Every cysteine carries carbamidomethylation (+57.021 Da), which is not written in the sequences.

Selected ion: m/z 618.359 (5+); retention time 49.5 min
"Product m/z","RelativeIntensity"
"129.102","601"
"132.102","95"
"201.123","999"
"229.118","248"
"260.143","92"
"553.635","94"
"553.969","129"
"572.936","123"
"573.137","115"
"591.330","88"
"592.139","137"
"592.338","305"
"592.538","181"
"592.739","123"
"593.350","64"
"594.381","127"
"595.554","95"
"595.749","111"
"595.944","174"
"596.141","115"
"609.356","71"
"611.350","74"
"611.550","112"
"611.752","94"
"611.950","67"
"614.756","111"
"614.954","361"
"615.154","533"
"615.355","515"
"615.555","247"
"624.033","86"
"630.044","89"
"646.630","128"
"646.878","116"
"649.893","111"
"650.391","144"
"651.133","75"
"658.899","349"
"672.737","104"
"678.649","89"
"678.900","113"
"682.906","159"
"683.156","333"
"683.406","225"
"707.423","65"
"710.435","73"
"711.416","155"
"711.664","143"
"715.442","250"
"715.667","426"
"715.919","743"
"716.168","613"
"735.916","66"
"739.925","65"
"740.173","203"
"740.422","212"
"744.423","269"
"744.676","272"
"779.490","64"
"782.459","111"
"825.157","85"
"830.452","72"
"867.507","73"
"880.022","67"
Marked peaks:
y1+ +I: 132.102
y10++: 594.381
y11++ +E: 658.899
y12++ +L: 715.442
y13++ +K: 779.490
y15++ +SN: 880.022
y22+++: 867.507
b2+ +DI: 229.118
b14+++: 553.635
b15+++ +L: 591.330
y11-H2O++: 649.893
y11-NH3++: 650.391
a2+: 201.123
precursor-H2O^5: 614.756
precursor-NH3^5: 614.954
b14+++ isotope: 553.969
precursor-NH3^5 isotope: 615.154
precursor-NH3^5 2nd isotope: 615.355
precursor-NH3^5 3rd isotope: 615.555
Hits:
  DIMKQKSELKQSNKLESKLVREKSKI, 90%
Molecular formula: C133H239N39O42S; Observed mass: 3086.759 Da

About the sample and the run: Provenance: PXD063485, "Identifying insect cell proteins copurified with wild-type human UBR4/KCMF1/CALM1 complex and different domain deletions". Taxon: Trichoplusia ni. Experimental condition: strain: High Five cells; material: purified recombinant human UBR4/KCMF1/CALM1 complex with copurified insect proteins; extract: HisTrap affinity and size-exclusion purification. The protease here was Asp-N. These are HCD spectra acquired on Orbitrap Exploris 480.